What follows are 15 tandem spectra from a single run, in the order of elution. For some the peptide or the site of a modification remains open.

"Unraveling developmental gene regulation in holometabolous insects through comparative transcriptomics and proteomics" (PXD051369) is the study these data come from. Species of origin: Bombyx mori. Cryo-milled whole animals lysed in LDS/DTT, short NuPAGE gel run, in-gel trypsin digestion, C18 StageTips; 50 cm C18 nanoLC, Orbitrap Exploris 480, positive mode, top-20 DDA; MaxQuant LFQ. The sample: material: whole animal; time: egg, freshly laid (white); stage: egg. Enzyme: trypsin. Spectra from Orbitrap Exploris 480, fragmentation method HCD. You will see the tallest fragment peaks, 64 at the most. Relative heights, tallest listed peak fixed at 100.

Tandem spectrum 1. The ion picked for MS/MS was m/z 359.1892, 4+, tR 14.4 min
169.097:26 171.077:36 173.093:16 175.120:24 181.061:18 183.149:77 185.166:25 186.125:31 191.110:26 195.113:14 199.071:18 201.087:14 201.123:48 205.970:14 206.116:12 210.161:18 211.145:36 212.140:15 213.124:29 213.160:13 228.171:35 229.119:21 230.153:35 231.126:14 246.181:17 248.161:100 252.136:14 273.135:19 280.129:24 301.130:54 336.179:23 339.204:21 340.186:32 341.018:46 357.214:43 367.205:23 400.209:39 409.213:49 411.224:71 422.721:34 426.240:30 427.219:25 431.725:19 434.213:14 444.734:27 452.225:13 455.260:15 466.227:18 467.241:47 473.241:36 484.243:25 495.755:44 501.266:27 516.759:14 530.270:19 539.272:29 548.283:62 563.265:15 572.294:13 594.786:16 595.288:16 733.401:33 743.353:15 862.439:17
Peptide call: KVESGAEK[Carbamidomethyl]HYTK
Probability: 0.90
Interpreted peaks: 173.093 -> internal-AE-CO, 201.087 -> internal-AE, 201.123 -> internal-VE-CO, 206.116 -> y3++, 210.161 -> b2-H2O, 211.145 -> b2-NH3, 228.171 -> b2, 229.119 -> internal-VE, 230.153 -> y2-H2O, 248.161 -> y2, 273.135 -> internal-HY-CO, 301.130 -> internal-HY, 339.204 -> b3-H2O, 340.186 -> b3-NH3, 357.214 -> b3, 367.205 -> y5++, 411.224 -> y3, 422.721 -> y6-H2O++, 426.240 -> b4-H2O, 427.219 -> b4-NH3, 431.725 -> y6++, 434.213 -> internal-EK[Carbamidomethyl]H-H2O, 452.225 -> internal-EK[Carbamidomethyl]H, 467.241 -> y7++, 484.243 -> b5-NH3, 495.755 -> y8++, 501.266 -> b5, 530.270 -> y4-H2O, 539.272 -> y9++, 548.283 -> y4, 594.786 -> y10-H2O++, 595.288 -> y10-H2O++ M+1, 733.401 -> y5, 862.439 -> y6

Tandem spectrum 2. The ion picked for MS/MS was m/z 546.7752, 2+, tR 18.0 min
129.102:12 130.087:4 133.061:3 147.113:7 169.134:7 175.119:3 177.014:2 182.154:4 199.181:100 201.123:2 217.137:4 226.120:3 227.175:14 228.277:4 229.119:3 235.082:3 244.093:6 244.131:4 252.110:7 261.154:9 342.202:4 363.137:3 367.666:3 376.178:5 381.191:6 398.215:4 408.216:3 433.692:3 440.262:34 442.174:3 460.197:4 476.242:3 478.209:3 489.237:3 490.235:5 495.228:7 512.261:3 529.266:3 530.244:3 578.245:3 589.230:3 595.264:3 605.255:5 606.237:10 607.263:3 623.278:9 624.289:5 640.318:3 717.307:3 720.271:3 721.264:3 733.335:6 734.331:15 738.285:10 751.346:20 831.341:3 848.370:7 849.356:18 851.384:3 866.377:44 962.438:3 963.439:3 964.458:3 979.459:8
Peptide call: no confident match

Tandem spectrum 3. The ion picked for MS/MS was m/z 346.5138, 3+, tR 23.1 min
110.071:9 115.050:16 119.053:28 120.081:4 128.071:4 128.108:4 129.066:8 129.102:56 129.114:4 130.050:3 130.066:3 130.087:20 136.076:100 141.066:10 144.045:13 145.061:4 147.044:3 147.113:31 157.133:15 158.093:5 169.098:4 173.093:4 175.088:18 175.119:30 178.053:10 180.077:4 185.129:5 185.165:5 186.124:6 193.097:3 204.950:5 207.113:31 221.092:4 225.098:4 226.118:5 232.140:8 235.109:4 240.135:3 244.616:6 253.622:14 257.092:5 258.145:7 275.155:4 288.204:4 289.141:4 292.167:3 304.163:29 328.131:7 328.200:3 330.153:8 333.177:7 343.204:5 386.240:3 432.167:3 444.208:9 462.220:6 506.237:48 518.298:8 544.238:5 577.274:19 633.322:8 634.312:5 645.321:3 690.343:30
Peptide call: LAYGDGK[Carbamidomethyl]EK
Probability: 0.70
Interpreted peaks: 129.102 -> y1-H2O, 130.066 -> y2-NH3++, 130.087 -> y1-NH3, 136.076 -> immonium Y, 147.113 -> y1, 157.133 -> a2, 185.129 -> b2, 258.145 -> y2-H2O, 518.298 -> y4, 633.322 -> y5, 690.343 -> y6

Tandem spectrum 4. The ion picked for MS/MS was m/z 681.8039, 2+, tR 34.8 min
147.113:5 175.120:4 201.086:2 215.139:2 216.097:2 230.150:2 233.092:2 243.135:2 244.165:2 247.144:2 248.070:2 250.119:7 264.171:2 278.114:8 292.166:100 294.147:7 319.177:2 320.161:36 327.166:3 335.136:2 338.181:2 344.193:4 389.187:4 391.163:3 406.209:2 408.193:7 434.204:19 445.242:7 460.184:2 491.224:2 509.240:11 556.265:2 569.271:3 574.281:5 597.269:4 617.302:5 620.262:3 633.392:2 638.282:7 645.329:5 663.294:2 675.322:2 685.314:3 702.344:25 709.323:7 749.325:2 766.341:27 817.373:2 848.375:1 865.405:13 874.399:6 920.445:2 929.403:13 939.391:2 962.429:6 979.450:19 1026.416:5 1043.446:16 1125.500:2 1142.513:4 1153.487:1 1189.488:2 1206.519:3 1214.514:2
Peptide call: K[Formyl]YNYGAETNM[Oxidation]K
Probability: 0.90
Interpreted peaks: 147.113 -> y1, 201.086 -> internal-AE, 216.097 -> internal-TN, 230.150 -> y2-CH4SO, 250.119 -> internal-YN-CO, 278.114 -> internal-YN, 292.166 -> a2, 294.147 -> y2, 320.161 -> b2, 335.136 -> internal-NYG, 344.193 -> y3-CH4SO, 391.163 -> y3-NH3, 406.209 -> a3, 408.193 -> y3, 434.204 -> b3, 445.242 -> y4-CH4SO, 491.224 -> y4-H2O, 509.240 -> y4, 569.271 -> a4, 574.281 -> y5-CH4SO, 597.269 -> b4, 638.282 -> y5, 702.344 -> y7-CH4SO, 709.323 -> y6, 766.341 -> y7, 865.405 -> y8-CH4SO, 929.403 -> y8, 979.450 -> y9-CH4SO, 1026.416 -> y9-NH3, 1043.446 -> y9, 1142.513 -> y10-CH4SO, 1189.488 -> y10-NH3, 1206.519 -> y10

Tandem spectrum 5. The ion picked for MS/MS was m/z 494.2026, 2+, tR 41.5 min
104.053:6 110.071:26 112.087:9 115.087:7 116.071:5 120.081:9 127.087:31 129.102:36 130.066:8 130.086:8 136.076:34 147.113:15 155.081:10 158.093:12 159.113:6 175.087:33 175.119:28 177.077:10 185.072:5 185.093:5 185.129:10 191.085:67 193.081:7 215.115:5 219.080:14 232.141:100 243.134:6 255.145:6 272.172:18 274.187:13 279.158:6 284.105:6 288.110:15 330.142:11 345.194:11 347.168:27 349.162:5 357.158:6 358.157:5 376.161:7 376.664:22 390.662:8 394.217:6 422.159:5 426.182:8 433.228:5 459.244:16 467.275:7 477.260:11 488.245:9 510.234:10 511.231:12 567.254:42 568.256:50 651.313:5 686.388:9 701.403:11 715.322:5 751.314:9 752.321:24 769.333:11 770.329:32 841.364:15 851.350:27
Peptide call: MSW[Oxidation]GYN[Deamidated]GR
Probability: 0.98
Interpreted peaks: 104.053 -> immonium M, 112.087 -> immonium R-NH3, 136.076 -> immonium Y, 158.093 -> y1-NH3, 175.119 -> y1, 191.085 -> a2, 215.115 -> y2-NH3, 219.080 -> b2, 232.141 -> y2, 330.142 -> y3-NH3, 347.168 -> y3, 510.234 -> y4, 567.254 -> y5, 769.333 -> y6

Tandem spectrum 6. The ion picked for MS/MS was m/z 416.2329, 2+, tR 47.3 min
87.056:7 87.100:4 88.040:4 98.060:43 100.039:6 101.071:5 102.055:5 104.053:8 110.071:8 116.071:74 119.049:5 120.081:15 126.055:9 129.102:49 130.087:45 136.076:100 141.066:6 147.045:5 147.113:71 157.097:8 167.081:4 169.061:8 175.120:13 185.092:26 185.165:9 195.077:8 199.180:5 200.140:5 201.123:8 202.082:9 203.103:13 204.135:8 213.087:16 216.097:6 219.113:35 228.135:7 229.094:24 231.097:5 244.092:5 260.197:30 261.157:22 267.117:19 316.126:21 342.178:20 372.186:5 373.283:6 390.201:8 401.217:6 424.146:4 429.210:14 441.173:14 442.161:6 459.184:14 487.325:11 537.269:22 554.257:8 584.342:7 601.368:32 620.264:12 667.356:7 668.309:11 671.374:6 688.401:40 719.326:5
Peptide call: [Acetyl]-TSNNIIK
Probability: 0.80
Interpreted peaks: 87.056 -> immonium N, 116.071 -> a1, 129.102 -> y1-H2O, 130.087 -> y1-NH3, 147.113 -> y1, 203.103 -> a2, 213.087 -> b2-H2O, 231.097 -> b2, 260.197 -> y2, 316.126 -> internal-SNN, 342.178 -> internal-NNI, 373.283 -> y3, 429.210 -> internal-SNNI, 441.173 -> b4-H2O, 442.161 -> b4-NH3, 459.184 -> b4, 487.325 -> y4, 554.257 -> b5-H2O, 584.342 -> y5-NH3, 601.368 -> y5, 671.374 -> y6-NH3, 688.401 -> y6

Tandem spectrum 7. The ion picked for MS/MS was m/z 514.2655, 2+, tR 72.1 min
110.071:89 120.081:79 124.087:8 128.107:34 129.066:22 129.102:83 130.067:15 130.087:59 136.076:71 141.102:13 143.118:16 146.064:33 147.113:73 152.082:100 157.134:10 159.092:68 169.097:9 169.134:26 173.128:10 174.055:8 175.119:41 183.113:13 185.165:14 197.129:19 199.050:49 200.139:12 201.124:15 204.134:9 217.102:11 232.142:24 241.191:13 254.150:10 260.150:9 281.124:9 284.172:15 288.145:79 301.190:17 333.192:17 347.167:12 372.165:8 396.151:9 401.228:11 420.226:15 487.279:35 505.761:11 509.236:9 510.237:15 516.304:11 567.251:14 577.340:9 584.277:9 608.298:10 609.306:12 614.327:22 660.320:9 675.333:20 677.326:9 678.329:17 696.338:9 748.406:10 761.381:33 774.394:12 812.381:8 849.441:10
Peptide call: [Acetyl]-HTDLVSWK
Probability: 0.85
Interpreted peaks: 110.071 -> immonium H, 129.102 -> y1-H2O, 130.087 -> y1-NH3, 147.113 -> y1, 152.082 -> a1, 159.092 -> immonium W, 260.150 -> y4++, 281.124 -> b2, 333.192 -> y2, 396.151 -> b3, 420.226 -> y3, 509.236 -> b4, 608.298 -> b5, 677.326 -> b6-H2O

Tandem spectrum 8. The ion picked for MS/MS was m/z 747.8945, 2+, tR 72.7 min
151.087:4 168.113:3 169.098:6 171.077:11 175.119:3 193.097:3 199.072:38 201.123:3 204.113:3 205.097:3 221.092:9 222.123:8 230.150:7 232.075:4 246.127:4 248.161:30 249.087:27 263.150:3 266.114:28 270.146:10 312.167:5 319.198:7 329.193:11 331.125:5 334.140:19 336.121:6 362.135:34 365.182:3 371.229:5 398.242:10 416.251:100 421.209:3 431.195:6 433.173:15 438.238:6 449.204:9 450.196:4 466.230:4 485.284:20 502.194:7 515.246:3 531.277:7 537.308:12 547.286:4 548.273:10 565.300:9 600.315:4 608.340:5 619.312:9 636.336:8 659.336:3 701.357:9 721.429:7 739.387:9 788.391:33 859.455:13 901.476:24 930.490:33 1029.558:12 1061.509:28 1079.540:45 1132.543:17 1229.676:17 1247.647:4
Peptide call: KDSLVAISQDPATK and a sodium ion in place of a proton (+21.982 Da), position not fixed by the fragments
Probability: 0.90
Interpreted peaks: 169.098 -> internal-PA, 201.123 -> internal-SL, 230.150 -> y2-H2O, 248.161 -> y2, 249.087 -> b2-NH3, 266.114 -> b2, 270.146 -> internal-PAT, 319.198 -> y3, 331.125 -> internal-SQD, 336.121 -> b3-NH3, 371.229 -> internal-SLVA, 398.242 -> y4-H2O, 416.251 -> y4, 449.204 -> b4-NH3, 466.230 -> b4, 531.277 -> y5, 547.286 -> b5-H2O, 548.273 -> b5-NH3, 565.300 -> b5, 608.340 -> a6, 619.312 -> b6-NH3, 636.336 -> b6, 659.336 -> y6, 739.387 -> parent-NH3++, 859.455 -> y8, 930.490 -> y9, 1029.558 -> y10, 1061.509 -> b10-H2O, 1079.540 -> b10, 1229.676 -> y12, 1247.647 -> b12

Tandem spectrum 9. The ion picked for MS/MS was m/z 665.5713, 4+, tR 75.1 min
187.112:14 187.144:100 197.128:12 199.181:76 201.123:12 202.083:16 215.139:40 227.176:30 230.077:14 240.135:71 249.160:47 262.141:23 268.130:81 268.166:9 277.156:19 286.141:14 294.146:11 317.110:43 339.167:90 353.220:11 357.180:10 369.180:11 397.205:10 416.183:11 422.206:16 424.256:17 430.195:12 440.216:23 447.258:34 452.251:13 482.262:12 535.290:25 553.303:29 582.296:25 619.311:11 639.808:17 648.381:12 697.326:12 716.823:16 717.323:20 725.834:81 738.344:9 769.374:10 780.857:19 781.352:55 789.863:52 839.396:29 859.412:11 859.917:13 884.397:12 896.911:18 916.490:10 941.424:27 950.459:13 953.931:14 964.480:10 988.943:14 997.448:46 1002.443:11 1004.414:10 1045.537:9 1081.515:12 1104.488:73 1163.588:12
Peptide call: none found

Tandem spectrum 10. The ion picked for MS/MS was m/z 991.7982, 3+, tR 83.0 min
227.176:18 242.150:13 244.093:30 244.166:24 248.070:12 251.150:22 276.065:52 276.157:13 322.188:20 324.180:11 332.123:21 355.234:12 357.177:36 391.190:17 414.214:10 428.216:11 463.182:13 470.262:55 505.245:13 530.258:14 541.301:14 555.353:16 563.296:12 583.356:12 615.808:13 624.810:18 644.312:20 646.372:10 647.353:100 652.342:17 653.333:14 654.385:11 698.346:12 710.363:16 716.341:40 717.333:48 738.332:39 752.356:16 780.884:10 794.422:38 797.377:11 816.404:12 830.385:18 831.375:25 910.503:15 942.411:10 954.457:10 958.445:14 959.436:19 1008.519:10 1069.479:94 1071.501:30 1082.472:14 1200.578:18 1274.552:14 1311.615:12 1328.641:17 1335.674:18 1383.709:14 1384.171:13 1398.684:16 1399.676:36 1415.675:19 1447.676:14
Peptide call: LHYIGHSQGATTFFALM[Oxidation]SEQPSYN[Deamidated]EK
Probability: 0.75
Interpreted peaks: 251.150 -> b2, 276.157 -> y2, 414.214 -> b3, 624.810 -> b12-H2O++, 698.346 -> b13-H2O++, 738.332 -> y6, 780.884 -> b14++, 816.404 -> b15++, 1082.472 -> y9

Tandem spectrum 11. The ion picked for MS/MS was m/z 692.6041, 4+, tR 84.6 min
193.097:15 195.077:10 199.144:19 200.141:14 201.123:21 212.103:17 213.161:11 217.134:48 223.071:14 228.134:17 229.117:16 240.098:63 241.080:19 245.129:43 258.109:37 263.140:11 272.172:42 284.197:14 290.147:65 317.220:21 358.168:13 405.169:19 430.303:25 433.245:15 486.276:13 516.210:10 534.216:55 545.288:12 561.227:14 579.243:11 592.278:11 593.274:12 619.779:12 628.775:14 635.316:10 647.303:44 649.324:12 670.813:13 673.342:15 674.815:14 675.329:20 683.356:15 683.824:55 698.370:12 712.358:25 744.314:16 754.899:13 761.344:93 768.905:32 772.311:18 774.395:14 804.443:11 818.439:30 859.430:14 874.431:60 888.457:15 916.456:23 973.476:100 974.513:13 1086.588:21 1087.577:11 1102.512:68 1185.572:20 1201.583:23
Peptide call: EQPFLQYHTHKDGVLVINIEDDR with an M+1 precursor
Probability: 0.90
Interpreted peaks: 240.098 -> b2-H2O, 241.080 -> b2-NH3, 258.109 -> b2, 290.147 -> y2, 405.169 -> y3, 486.276 -> internal-QPFL, 516.210 -> y4-H2O, 534.216 -> y4, 647.303 -> y5, 744.314 -> y6-NH3, 761.344 -> y6, 874.431 -> y7, 888.457 -> b15-H2O++, 1086.588 -> y9

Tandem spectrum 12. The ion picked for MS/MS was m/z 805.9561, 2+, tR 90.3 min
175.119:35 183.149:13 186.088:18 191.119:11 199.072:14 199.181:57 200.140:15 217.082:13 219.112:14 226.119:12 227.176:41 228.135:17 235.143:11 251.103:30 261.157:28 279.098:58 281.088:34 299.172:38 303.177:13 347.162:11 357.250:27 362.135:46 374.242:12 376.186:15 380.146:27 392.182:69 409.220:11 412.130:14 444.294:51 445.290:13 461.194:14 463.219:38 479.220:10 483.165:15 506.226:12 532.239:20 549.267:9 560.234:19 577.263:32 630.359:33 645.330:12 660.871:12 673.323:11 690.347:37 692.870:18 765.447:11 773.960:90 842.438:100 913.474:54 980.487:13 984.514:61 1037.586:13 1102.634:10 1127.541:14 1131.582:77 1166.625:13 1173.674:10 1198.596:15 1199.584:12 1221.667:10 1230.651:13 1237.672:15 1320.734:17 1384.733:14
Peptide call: LIFAENAIKLM[Carbamidomethyl]YK
Probability: 0.25
Close rivals: LIFAENAIK[Carbamidomethyl]LMYK - 0.15
Interpreted peaks (best match): 199.181 -> a2, 227.176 -> b2, 374.242 -> b3, 692.870 -> y11++, 1037.586 -> y8, 1166.625 -> y9, 1237.672 -> y10, 1384.733 -> y11

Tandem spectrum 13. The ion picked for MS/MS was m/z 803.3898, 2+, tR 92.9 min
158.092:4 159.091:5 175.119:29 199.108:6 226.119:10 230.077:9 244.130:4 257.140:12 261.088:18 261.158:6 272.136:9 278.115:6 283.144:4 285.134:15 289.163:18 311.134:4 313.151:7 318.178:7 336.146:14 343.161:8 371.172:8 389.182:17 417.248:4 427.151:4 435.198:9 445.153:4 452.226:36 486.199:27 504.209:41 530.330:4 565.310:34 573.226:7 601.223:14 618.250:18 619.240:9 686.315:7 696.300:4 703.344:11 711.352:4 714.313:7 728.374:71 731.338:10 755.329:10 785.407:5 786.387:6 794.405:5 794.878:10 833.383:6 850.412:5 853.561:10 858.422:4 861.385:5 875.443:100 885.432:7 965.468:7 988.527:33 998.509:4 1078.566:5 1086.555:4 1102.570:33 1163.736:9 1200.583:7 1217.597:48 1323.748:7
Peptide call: YD[Dehydrated]KDNLFYIYNR
Probability: 0.85
Interpreted peaks: 158.092 -> y1-NH3, 175.119 -> y1, 226.119 -> internal-D[Dehydrated]K, 230.077 -> internal-DN, 244.130 -> internal-KD, 261.088 -> b2, 261.158 -> internal-LF, 272.136 -> y2-NH3, 278.115 -> internal-YN, 289.163 -> y2, 343.161 -> internal-DNL, 371.172 -> b3-H2O, 389.182 -> b3, 435.198 -> y3-NH3, 452.226 -> y3, 486.199 -> b4-H2O, 504.209 -> b4, 565.310 -> y4, 601.223 -> b5-NH3, 618.250 -> b5, 703.344 -> a6, 711.352 -> y5-NH3, 714.313 -> b6-NH3, 728.374 -> y5, 731.338 -> b6, 794.878 -> parent-NH3++, 858.422 -> y6-NH3, 861.385 -> b7-NH3, 875.443 -> y6, 988.527 -> y7, 1102.570 -> y8, 1217.597 -> y9

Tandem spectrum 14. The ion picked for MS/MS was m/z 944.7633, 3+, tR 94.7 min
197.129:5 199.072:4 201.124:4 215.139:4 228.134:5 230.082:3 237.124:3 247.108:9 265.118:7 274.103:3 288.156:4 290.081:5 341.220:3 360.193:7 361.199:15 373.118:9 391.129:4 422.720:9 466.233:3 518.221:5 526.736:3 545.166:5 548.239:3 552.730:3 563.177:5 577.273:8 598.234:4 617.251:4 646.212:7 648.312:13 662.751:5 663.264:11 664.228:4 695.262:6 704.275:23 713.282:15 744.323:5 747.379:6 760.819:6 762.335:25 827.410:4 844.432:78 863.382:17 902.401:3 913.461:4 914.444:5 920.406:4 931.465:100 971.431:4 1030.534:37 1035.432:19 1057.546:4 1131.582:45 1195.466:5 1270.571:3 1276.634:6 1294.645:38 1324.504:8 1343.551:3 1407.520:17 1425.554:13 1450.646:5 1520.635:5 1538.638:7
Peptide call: [Acetyl]-KM[Oxidation]ETDVTGDC[Carbamidomethyl]ETLYTVSPVASEWR
Probability: 0.55
Interpreted peaks: 197.129 -> internal-PV, 201.124 -> internal-VT, 215.139 -> internal-TL, 237.124 -> internal-YT-CO, 247.108 -> internal-YT-H2O, 265.118 -> internal-YT, 274.103 -> internal-TGD, 288.156 -> internal-TVS, 290.081 -> internal-C[Carbamidomethyl]E, 361.199 -> y2, 373.118 -> internal-C[Carbamidomethyl]ET-H2O, 391.129 -> internal-C[Carbamidomethyl]ET, 422.720 -> y7++, 466.233 -> y8++, 518.221 -> b9++, 548.239 -> b4, 577.273 -> y4, 598.234 -> b10++, 648.312 -> y5, 662.751 -> b11++, 663.264 -> b5, 704.275 -> b12-H2O++, 713.282 -> b12++, 744.323 -> b6-H2O, 747.379 -> y6, 760.819 -> b13-H2O++, 762.335 -> b6, 827.410 -> y7-NH3, 844.432 -> y7, 863.382 -> b7, 902.401 -> b8-H2O, 913.461 -> y8-H2O, 914.444 -> y8-NH3, 920.406 -> b8, 931.465 -> y8, 971.431 -> b9-CH4SO, 1030.534 -> y9, 1035.432 -> b9, 1131.582 -> y10, 1195.466 -> b10, 1276.634 -> y11-H2O, 1294.645 -> y11, 1324.504 -> b11, 1425.554 -> b12, 1520.635 -> b13-H2O, 1538.638 -> b13

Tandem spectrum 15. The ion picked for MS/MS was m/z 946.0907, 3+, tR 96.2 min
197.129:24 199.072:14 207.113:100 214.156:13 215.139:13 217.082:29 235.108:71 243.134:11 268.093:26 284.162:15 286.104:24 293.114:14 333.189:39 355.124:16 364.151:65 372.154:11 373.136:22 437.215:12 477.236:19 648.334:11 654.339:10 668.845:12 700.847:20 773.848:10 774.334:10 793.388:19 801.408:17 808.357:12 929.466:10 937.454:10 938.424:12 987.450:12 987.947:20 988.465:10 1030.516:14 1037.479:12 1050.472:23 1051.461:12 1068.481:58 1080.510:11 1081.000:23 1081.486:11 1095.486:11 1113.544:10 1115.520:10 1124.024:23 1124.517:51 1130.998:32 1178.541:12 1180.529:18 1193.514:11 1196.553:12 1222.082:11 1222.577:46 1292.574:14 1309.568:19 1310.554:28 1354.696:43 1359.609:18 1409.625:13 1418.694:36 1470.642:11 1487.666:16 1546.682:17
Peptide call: AYELVAN[Ammonia-loss]YFTGHQYQPYC[Carbamidomethyl]SIDGTR
Probability: 0.60
Close rivals: AYELVANYFTGHQ[Ammonia-loss]YQPYC[Carbamidomethyl]SIDGTR - 0.05
Interpreted peaks (best match): 207.113 -> a2, 215.139 -> internal-EL-CO, 235.108 -> b2, 243.134 -> internal-EL, 293.114 -> internal-YE, 333.189 -> y3, 364.151 -> b3, 477.236 -> b4, 648.334 -> y6, 808.357 -> y7, 1037.479 -> b9-NH3, 1050.472 -> y9-H2O, 1051.461 -> y9-NH3, 1068.481 -> y9, 1095.486 -> y18++, 1130.998 -> y19++, 1178.541 -> y10-H2O, 1180.529 -> y20++, 1196.553 -> y10, 1292.574 -> y22-H2O++, 1359.609 -> y11, 1470.642 -> y12-NH3, 1487.666 -> y12